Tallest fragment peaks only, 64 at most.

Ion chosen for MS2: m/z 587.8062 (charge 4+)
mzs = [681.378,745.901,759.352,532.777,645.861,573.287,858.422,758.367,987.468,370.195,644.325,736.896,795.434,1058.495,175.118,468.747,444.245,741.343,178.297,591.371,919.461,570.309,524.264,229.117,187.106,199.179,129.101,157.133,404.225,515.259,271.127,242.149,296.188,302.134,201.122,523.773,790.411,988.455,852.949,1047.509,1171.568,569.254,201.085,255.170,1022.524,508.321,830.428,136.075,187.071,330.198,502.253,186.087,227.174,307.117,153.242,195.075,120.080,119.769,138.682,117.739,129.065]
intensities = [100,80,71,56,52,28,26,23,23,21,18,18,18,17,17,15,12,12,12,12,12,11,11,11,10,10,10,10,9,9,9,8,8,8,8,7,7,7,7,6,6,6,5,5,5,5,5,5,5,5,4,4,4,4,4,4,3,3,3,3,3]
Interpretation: KSDLEAN[Deamidated]VEALIQETDFLRR
Confidence: 99%
Alternative assignments: n/a
Molecular formula: C101H166N28O36
Precursor error: -2.7 ppm
Bonds covered: 12 of 19
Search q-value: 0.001
Observed mass: 2347.196 Da
Residues the ladder does not order: K1-L4, T15-D16, F17-R19
Matched peaks: y1 = 175.12, y4 = 591.37, y4 2+ = 296.19, y6 2+ = 404.23, y7 2+ = 468.75, y8 2+ = 532.78, y10 2+ = 645.86, y11 2+ = 681.38, y12 2+ = 745.90, y13 2+ = 795.43, y14 2+ = 852.95, b4 = 444.25, b5 = 573.29, b6 = 644.33, b7 = 759.35, b8 = 858.42, b9 = 987.47, b10 = 1058.50, y6-NH3 = 790.41, y7-NH3 = 919.46, y8-H2O 2+ = 523.77, y8-NH3 2+ = 524.26, y12-H2O 2+ = 736.90, b7-H2O = 741.34, a8 = 830.43, AN[Deamidated] internal = 187.07, LI-CO internal = 199.18, EA internal = 201.09, DL-CO internal = 201.12, LI internal = 227.17, DL internal = 229.12, IQ internal = 242.15, imm(F) = 120.08

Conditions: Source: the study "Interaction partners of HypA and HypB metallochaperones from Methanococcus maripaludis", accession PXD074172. Sampled organism(s): Methanococcus maripaludis. Sample conditions: material: Strep-Tactin affinity-purified protein complexes. enzyme=trypsin. Run on Orbitrap Fusion Lumos.